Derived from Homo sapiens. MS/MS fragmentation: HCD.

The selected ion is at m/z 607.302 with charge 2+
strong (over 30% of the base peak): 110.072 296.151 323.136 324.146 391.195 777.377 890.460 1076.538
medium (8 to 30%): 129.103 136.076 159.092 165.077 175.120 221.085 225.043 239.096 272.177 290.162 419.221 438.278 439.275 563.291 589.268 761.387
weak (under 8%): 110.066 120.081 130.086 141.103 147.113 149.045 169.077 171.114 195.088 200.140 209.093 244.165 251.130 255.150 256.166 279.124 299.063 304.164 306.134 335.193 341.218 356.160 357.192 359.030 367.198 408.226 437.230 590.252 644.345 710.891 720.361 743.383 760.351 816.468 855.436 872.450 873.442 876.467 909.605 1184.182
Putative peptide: HWIGLTDSER (prob. 99%)
Modifications: none
Formula: C53H80N16O17
Share of listed intensity explained: 63%
Bond coverage: 7 of 9
Protein: Collectin-12 (COLEC12, Q5KU26)
Species: Homo sapiens
Ions assigned: 175.120 (y1); 304.164 (y2); 391.195 (y3); 720.361 (y6); 777.377 (y7); 890.460 (y8); 1076.538 (y9); 324.146 (b2); 437.230 (b3); 760.351 (y7-NH3); 872.450 (y8-H2O); 306.134 (b2-H2O); 419.221 (b3-H2O); 296.151 (a2); 171.114 (int. IG); 357.192 (int. WIG); 110.072 (H immonium); 159.092 (W immonium)